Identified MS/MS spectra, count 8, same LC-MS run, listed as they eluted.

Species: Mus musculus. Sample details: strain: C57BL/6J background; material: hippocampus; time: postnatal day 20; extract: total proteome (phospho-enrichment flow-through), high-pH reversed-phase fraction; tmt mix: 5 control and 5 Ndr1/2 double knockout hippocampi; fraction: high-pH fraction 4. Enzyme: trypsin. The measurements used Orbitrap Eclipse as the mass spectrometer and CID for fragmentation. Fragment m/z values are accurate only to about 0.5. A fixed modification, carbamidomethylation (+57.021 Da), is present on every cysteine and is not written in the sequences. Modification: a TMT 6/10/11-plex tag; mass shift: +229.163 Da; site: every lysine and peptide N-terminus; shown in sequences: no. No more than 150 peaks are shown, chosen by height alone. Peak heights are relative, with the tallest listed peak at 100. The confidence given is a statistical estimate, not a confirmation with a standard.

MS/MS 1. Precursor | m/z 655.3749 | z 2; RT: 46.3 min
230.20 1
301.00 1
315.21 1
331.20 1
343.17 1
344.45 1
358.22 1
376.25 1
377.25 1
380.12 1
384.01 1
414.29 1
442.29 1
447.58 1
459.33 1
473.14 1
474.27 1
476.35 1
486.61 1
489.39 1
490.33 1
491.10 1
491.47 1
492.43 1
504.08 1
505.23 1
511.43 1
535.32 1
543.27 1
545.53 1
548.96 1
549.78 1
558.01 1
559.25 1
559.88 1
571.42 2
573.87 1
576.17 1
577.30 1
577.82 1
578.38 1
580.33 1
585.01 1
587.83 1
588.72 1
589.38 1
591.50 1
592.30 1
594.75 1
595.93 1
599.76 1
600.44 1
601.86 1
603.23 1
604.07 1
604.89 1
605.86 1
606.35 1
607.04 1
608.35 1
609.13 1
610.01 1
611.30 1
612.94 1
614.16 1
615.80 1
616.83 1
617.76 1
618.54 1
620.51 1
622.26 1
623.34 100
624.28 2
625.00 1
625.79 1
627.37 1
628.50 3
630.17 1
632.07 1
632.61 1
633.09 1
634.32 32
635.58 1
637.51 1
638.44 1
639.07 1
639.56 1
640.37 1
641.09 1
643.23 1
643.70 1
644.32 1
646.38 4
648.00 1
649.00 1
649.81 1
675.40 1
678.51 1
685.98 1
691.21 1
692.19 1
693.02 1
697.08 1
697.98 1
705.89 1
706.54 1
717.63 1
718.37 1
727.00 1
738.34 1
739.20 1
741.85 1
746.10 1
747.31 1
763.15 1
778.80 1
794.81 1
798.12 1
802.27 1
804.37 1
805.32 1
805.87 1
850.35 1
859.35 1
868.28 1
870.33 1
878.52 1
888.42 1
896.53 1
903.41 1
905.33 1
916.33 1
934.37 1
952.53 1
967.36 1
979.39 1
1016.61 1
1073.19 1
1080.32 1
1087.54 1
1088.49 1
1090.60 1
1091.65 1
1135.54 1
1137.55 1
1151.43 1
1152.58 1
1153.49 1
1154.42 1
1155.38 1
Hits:
#1 LVEM[Oxidation]SEK | 90%
Modifications: oxidation on M4; Bond coverage: 1 of 6; Measured neutral mass: 1308.735 Da
Identified fragments: {"571.42": "b3", "646.38": "precursor-H2O 2+"}

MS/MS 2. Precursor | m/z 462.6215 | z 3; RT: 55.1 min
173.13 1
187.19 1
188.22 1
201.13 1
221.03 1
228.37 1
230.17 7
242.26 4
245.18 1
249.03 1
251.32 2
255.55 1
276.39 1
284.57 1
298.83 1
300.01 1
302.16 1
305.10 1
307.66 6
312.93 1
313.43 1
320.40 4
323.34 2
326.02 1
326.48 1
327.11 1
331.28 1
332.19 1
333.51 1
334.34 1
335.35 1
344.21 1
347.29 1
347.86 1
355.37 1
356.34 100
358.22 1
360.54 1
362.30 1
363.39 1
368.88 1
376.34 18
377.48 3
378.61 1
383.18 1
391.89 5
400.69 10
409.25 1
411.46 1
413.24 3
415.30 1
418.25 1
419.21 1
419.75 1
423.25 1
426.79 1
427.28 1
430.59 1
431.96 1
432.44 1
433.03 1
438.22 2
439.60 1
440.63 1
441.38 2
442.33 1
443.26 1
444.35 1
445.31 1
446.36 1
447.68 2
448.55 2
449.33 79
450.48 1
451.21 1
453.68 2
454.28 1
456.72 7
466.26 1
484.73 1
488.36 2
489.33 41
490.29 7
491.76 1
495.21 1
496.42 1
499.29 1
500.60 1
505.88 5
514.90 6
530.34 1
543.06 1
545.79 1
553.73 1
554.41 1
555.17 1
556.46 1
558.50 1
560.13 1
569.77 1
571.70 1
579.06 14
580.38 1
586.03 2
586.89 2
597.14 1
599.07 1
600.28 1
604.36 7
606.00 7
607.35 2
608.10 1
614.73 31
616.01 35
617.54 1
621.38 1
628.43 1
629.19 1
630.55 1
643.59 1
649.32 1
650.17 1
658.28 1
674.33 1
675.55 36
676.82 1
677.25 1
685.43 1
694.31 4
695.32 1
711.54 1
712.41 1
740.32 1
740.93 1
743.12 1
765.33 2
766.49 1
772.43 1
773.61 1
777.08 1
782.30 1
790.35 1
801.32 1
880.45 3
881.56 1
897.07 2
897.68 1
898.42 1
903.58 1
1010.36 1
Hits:
#1 PRIDADLK | 99%
Modifications: only the fixed ones; Bond coverage: 5 of 7; Source protein: GMP reductase 1 (Gmpr, Q9DCZ1); Position in protein: 2-9; Measured neutral mass: 1384.843 Da
Identified fragments: {"376.34": "y1", "489.33": "y2", "604.36": "y3", "675.55": "y4", "242.26": "b2 2+", "356.34": "b4 2+", "391.89": "b5 2+", "449.33": "b6 2+", "505.88": "b7 2+", "880.45": "b6-NH3", "456.72": "precursor-H2O 3+", "377.48": "y1 13C", "490.29": "y2 13C", "881.56": "b6-NH3 13C"}

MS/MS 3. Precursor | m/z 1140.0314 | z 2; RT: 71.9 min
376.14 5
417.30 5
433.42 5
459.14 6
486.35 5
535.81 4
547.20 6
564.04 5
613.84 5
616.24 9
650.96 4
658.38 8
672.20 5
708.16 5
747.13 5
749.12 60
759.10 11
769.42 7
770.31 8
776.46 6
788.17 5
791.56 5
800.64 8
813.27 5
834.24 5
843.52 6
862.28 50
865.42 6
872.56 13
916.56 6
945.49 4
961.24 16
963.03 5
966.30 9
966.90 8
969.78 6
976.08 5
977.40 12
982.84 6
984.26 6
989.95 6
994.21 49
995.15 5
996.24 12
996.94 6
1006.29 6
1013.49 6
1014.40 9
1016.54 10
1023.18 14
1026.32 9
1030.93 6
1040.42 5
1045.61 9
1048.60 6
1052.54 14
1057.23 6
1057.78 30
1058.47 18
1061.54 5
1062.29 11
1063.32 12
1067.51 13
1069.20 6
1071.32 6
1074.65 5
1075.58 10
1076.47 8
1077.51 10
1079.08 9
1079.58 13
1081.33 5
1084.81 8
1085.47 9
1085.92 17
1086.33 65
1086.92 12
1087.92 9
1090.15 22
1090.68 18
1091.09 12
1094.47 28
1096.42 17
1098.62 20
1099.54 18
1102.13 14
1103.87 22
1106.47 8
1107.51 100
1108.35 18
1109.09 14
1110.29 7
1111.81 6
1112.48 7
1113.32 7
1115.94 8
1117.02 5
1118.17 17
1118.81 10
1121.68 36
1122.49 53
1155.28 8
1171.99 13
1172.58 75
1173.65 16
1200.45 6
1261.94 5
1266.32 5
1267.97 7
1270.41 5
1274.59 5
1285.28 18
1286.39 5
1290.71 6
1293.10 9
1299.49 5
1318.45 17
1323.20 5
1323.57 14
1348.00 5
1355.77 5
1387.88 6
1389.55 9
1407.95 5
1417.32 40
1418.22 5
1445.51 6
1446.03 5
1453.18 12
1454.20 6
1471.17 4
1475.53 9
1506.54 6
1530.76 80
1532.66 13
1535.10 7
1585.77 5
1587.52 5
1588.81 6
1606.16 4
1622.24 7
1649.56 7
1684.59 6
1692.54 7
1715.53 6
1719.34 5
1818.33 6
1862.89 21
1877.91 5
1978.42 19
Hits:
#1 ATGQCSCLPNVIGQNCDR | 99%
Modifications: only the fixed ones; Bond coverage: 12 of 17; Source protein: Laminin subunit beta-1 (Lamb1, P02469); Position in protein: 1050-1067; Measured neutral mass: 2278.048 Da
Identified fragments: {"564.04": "y4", "749.12": "y6", "862.28": "y7", "961.24": "y8", "1075.58": "y9", "1172.58": "y10", "1285.28": "y11", "1445.51": "y12", "1532.66": "y13", "1692.54": "y14", "459.14": "b3", "747.13": "b5", "834.24": "b6", "994.21": "b7", "1107.51": "b8", "1318.45": "b10", "1417.32": "b11", "1530.76": "b12", "1587.52": "b13", "1057.23": "y9-H2O", "1155.28": "y10-NH3", "977.40": "b7-NH3", "1090.15": "b8-NH3", "966.30": "a7", "1389.55": "a11", "995.15": "b7 13C", "1076.47": "y9 13C", "1108.35": "b8 13C", "1173.65": "y10 13C", "1286.39": "y11 13C", "1418.22": "b11 13C"}

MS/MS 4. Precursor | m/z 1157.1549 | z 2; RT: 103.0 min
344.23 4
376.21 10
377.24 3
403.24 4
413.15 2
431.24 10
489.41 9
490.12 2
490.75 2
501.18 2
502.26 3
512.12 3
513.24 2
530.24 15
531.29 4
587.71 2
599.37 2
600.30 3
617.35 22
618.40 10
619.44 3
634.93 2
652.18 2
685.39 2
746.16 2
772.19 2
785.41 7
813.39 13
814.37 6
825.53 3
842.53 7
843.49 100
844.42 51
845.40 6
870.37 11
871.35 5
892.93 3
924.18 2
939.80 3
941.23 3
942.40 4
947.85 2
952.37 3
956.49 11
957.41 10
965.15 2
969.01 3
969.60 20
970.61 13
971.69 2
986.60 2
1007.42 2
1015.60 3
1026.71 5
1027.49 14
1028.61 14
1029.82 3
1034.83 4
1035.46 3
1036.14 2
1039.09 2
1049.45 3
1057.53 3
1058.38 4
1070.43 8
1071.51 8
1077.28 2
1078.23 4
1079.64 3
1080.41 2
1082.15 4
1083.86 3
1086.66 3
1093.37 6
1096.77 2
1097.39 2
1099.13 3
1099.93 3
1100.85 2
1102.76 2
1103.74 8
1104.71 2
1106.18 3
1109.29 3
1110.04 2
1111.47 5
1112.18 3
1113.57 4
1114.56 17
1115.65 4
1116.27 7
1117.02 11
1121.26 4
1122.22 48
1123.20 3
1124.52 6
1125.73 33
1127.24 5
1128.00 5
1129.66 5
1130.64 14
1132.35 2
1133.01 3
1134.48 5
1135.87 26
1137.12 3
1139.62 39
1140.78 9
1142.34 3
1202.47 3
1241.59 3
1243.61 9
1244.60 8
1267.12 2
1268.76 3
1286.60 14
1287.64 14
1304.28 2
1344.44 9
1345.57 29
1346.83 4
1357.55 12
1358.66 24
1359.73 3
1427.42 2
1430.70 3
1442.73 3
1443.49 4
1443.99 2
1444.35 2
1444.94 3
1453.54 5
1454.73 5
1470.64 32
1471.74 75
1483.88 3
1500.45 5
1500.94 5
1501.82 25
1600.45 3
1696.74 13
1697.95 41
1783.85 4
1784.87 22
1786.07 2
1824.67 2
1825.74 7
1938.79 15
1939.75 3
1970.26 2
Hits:
#1 NSVSPVGVTSEALPQELK | 99%
Modifications: only the fixed ones; Bond coverage: 13 of 17; Source protein: MKIAA0858 protein (Lmo7, Q6ZQ32); Position in protein: 1560-1577; Measured neutral mass: 2312.295 Da
Identified fragments: {"376.21": "y1", "489.41": "y2", "843.49": "y5", "956.49": "y6", "1027.49": "y7", "1243.61": "y9", "1344.44": "y10", "1696.74": "y14", "1783.85": "y15", "344.23": "b1", "431.24": "b2", "530.24": "b3", "617.35": "b4", "813.39": "b6", "870.37": "b7", "969.60": "b8", "1070.43": "b9", "1286.60": "b11", "1357.55": "b12", "1470.64": "b13", "825.53": "y5-H2O", "413.15": "b2-H2O", "599.37": "b4-H2O", "952.37": "b8-NH3", "403.24": "a2", "502.26": "a3", "785.41": "a6", "1139.62": "b10-H2O or y8-NH3", "377.24": "y1 13C", "531.29": "b3 13C", "814.37": "b6 13C", "844.42": "y5 13C", "871.35": "b7 13C", "970.61": "b8 13C", "1244.60": "y9 13C", "1287.64": "b11 13C"}

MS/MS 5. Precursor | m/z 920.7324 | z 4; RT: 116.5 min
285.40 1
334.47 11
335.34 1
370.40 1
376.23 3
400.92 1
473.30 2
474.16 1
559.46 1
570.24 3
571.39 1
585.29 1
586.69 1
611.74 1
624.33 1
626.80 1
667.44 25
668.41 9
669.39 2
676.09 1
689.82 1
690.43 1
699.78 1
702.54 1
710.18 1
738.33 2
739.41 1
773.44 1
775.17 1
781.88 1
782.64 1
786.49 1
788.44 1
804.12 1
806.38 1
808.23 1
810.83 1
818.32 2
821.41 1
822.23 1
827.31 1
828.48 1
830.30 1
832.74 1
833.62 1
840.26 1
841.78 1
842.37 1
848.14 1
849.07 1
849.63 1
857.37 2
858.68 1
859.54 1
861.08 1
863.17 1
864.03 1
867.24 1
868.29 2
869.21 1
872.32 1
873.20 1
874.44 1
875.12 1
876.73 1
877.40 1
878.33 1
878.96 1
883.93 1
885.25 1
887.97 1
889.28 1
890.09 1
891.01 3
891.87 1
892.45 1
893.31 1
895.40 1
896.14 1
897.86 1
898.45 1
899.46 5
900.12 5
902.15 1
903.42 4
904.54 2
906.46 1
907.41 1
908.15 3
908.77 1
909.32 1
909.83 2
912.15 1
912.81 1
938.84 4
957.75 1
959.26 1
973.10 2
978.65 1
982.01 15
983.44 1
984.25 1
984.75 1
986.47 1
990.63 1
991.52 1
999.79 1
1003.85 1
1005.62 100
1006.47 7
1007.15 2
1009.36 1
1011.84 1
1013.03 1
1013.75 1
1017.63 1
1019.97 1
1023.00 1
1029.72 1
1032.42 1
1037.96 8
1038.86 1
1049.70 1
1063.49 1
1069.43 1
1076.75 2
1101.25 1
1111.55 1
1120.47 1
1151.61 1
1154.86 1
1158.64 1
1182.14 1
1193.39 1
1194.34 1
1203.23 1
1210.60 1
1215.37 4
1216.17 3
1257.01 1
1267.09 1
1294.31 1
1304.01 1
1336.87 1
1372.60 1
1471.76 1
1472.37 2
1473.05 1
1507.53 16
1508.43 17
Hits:
#1 RISVDEALQHPYINVWYDPSEAEAPPPK | 90%
Modifications: only the fixed ones; Bond coverage: 6 of 27; Source protein: Mitogen-activated protein kinase 8 (Mapk8, Q91Y86); Position in protein: 309-336; Measured neutral mass: 3678.900 Da
Identified fragments: {"376.23": "y1", "473.30": "y2", "570.24": "y3", "667.44": "y4", "908.15": "y14 2+", "1215.37": "b18 2+", "1507.53": "b24 2+", "1005.62": "b24 3+", "1037.96": "b25 3+", "334.47": "y4 2+ or b4-H2O 2+", "474.16": "y2 13C", "571.39": "y3 13C"}

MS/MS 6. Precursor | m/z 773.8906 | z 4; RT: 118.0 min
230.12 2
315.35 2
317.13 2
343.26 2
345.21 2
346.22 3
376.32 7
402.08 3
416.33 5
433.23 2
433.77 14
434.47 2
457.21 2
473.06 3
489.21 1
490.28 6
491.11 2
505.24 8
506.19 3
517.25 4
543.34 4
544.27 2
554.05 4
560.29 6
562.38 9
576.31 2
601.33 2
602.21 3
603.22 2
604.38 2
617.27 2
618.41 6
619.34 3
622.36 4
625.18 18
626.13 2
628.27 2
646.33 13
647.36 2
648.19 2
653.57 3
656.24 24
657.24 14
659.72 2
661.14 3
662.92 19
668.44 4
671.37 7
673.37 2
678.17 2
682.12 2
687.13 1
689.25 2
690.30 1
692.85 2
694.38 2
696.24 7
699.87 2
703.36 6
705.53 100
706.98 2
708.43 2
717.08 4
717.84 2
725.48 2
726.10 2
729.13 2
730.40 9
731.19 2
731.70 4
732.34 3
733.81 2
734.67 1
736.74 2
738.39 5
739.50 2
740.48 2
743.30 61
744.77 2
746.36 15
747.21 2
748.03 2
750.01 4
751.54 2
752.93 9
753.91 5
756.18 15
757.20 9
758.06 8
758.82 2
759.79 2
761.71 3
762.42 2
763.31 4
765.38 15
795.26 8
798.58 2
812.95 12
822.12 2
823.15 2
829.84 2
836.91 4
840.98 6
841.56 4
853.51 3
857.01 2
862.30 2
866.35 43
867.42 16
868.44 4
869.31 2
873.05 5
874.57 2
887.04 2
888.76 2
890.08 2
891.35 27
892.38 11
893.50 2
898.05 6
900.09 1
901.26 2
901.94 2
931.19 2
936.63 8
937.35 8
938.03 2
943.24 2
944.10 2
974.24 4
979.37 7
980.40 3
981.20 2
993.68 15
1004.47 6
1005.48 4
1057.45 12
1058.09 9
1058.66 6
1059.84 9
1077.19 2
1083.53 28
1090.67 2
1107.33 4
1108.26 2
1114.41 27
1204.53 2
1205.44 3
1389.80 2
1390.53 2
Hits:
#1 DQHDTFFLRDPAEALQLPM[Oxidation]GYVQR | 99%
Modifications: oxidation on M19; Bond coverage: 9 of 23; Source protein: Phenylalanine--tRNA ligase alpha subunit (Farsa, Q8C0C7); Position in protein: 272-295; Measured neutral mass: 3091.533 Da
Identified fragments: {"622.36": "y5", "866.35": "y7", "433.77": "y7 2+", "979.37": "y8", "646.33": "y11 2+", "746.36": "y13 2+", "725.48": "b4", "752.93": "b10 2+", "937.35": "b14 2+", "625.18": "b14 3+", "993.68": "b15 2+", "662.92": "b15 3+", "1057.45": "b16 2+", "705.53": "b16 3+", "1114.41": "b17 2+", "743.30": "b17 3+", "867.42": "y7 13C", "980.40": "y8 13C"}

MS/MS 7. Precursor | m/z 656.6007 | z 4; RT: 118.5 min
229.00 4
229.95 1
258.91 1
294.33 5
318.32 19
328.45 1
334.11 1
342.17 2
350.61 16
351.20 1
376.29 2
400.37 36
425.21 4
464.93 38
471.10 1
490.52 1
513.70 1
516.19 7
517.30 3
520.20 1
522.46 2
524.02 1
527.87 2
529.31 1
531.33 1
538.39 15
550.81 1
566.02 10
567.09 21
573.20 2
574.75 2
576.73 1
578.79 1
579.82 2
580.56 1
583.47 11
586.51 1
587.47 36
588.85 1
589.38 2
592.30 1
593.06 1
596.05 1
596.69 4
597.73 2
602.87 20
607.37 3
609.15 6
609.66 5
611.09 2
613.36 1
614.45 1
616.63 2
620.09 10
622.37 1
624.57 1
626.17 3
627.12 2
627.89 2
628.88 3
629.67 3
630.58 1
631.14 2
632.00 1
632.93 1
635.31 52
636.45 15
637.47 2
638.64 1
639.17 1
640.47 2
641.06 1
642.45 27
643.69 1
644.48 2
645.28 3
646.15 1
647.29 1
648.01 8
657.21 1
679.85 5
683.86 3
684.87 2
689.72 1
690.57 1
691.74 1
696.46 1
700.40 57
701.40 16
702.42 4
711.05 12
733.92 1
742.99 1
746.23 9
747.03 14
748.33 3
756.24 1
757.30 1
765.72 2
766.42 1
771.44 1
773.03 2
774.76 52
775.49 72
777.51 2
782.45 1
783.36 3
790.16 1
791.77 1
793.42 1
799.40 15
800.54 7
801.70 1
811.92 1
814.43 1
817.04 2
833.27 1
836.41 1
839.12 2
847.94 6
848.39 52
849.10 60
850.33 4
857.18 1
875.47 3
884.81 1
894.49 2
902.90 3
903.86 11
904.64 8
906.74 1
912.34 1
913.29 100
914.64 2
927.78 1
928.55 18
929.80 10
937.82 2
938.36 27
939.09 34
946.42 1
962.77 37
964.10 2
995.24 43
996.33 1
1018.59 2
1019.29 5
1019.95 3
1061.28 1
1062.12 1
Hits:
#1 SQAALVEFGADFDHSAIPIHIR | 99%
Modifications: only the fixed ones; Bond coverage: 13 of 21; Source protein: PNMA family member 8B (Pnma8b, G3X9N3); Position in protein: 62-83; Measured neutral mass: 2622.374 Da
Identified fragments: {"425.21": "y3", "538.39": "y4", "635.31": "y5", "318.32": "y5 2+", "711.05": "y12 2+", "746.23": "y13 2+", "774.76": "y14 2+", "848.39": "y15 2+", "566.02": "y15 3+", "913.29": "y16 2+", "962.77": "y17 2+", "1019.29": "y18 2+", "516.19": "b3", "587.47": "b4", "700.40": "b5", "799.40": "b6", "400.37": "b6 2+", "928.55": "b7", "464.93": "b7 2+", "567.09": "b9 2+", "902.90": "b15 2+", "938.36": "b16 2+", "995.24": "b17 2+", "903.86": "y16-H2O 2+", "929.80": "b16-H2O 2+ or b16-NH3 2+", "517.30": "b3 13C", "636.45": "y5 13C", "701.40": "b5 13C", "800.54": "b6 13C"}

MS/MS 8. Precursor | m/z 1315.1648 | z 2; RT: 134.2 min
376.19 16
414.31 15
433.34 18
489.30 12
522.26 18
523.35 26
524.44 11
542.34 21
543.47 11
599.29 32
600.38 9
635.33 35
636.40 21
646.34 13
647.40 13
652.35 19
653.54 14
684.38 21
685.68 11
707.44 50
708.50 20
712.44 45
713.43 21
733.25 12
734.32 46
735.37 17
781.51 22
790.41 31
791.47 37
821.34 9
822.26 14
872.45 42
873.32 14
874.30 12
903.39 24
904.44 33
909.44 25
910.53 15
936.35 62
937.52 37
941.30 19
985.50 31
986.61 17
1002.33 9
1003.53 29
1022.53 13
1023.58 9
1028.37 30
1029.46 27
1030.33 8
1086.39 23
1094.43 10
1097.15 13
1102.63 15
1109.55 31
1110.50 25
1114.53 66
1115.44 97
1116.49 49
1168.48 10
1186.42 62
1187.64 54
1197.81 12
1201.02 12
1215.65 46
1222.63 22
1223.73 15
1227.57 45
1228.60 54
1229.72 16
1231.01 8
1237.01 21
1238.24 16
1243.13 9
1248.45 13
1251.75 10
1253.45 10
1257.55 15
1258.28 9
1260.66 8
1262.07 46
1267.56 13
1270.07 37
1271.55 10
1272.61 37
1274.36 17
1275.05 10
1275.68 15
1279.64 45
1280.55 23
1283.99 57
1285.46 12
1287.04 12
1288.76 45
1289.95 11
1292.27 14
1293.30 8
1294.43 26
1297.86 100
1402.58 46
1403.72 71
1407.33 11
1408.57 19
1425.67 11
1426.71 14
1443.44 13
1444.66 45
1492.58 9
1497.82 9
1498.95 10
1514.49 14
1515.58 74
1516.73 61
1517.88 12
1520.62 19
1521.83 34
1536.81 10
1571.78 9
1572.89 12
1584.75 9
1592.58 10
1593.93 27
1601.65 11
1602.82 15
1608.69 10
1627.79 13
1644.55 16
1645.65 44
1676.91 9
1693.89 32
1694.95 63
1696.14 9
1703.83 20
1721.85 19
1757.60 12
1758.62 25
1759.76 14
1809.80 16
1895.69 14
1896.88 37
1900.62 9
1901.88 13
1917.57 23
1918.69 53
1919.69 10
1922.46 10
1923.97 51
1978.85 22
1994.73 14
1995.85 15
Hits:
#1 LAQGICLELSEASSCEEFK | 99%
Modifications: only the fixed ones; Bond coverage: 16 of 18; Source protein: Hematopoietic progenitor cell antigen CD34 (Cd34, Q64314); Position in protein: 182-200; Measured neutral mass: 2628.315 Da
Identified fragments: {"376.19": "y1", "523.35": "y2", "652.35": "y3", "781.51": "y4", "941.30": "y5", "1028.37": "y6", "1115.44": "y7", "1186.42": "y8", "1402.58": "y10", "1515.58": "y11", "1644.55": "y12", "1757.60": "y13", "414.31": "b2", "542.34": "b3", "599.29": "b4", "712.44": "b5", "872.45": "b6", "985.50": "b7", "1114.53": "b8", "1227.57": "b9", "1601.65": "b13", "1168.48": "y8-H2O", "1425.67": "b11-H2O", "1426.71": "b11-NH3", "1584.75": "b13-NH3", "684.38": "a5", "524.44": "y2 13C", "600.38": "b4 13C", "713.43": "b5 13C", "873.32": "b6 13C", "986.61": "b7 13C", "1116.49": "y7 13C", "1516.73": "y11 13C"}